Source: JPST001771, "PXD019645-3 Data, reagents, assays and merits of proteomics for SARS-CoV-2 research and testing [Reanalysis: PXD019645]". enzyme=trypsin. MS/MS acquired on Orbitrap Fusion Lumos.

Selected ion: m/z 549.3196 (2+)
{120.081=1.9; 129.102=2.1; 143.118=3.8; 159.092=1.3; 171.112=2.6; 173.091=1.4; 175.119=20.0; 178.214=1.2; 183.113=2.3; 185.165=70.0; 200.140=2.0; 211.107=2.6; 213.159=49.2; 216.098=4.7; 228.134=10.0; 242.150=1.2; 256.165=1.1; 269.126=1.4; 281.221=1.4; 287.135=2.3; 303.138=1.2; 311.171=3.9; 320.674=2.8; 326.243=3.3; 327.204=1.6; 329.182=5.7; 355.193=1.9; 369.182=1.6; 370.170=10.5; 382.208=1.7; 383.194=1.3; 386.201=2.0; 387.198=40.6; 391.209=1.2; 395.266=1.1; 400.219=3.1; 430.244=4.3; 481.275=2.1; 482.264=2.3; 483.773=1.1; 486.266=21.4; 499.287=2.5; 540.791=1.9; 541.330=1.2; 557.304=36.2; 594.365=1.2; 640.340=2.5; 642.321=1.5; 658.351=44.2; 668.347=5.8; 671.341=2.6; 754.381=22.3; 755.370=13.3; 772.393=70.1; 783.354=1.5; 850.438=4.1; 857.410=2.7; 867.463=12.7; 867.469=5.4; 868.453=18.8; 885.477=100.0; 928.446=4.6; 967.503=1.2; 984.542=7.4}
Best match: LVLNTAVPDR, probability 99%
Formula: C48H84N14O15 | Monoisotopic mass: 1096.6241 Da | Intensity explained: 89% | Bonds covered: 8 of 9 | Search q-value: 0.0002 | Precursor neutral mass: 1096.625 Da | Residues the ladder does not order: P8-D9
Peak assignments: 175.119 y1 | 387.198 y3 | 486.266 y4 | 557.304 y5 | 658.351 y6 | 772.393 y7 | 885.477 y8 | 984.542 y9 | 213.159 b2 | 326.243 b3 | 541.330 b5 | 370.170 y3-NH3 | 640.340 y6-H2O | 320.674 y6-H2O^2+ | 754.381 y7-H2O | 755.370 y7-NH3 | 867.469 y8-H2O | 868.453 y8-NH3 | 483.773 y9-H2O^2+ | 594.365 b6-H2O | 185.165 a2 | 143.118 AV-CO internal | 171.112 AV internal | 173.091 TA internal | 200.140 LN-CO internal | 216.098 NT internal | 228.134 LN internal | 269.126 NTA-H2O internal | 287.135 NTA internal | 311.171 LNT-H2O internal | 327.204 VLN internal | 329.182 LNT internal | 383.194 AVPD internal | 386.201 NTAV internal | 400.219 LNTA internal